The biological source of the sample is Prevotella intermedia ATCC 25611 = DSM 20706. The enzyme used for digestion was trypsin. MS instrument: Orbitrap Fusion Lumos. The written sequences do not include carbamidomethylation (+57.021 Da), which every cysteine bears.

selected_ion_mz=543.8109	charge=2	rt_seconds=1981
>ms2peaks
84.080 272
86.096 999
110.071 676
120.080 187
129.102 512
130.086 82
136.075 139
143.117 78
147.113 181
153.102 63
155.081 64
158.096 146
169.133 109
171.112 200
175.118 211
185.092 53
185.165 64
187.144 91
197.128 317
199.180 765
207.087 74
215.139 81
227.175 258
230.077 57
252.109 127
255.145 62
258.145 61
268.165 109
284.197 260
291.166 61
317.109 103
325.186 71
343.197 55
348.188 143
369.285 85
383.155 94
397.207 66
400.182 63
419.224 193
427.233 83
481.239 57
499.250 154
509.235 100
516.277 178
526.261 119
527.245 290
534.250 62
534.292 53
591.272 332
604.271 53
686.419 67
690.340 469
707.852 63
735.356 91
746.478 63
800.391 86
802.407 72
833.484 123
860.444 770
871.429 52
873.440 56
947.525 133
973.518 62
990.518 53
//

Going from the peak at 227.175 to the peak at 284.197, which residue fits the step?
Difference 57.022, in line with glycine (G) (residue mass 57.021).

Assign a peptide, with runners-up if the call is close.
LIGIVGDAGSGK 99%

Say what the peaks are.
| m/z | ion |
|---|---|
| 147.113 | y1 +K |
| 291.166 | y3 +SG |
| 348.188 | y4 +G |
| 419.224 | y5 +A |
| 534.250 | y6 +D |
| 591.272 | y7 +G |
| 690.340 | y8 +V |
| 860.444 | y10 +GI |
| 227.175 | b2 +LI |
| 284.197 | b3 +G |
| 129.102 | y1-H2O |
| 130.086 | y1-NH3 |
| 199.180 | a2 |
| 143.117 | internal IG-CO |
| 171.112 | internal IG |
| 84.080 | imm K-NH3 |
| 86.096 | imm L/I |

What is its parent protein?
Lantibiotic ABC transporter (PIOMA14_II_0013, A0A0S3UM08), residues 76 to 87; it is shared, with other genes numbering 9.

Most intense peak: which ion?
The peak at m/z 86.096 comes from imm L/I, that is, the immonium ion of leucine or isoleucine.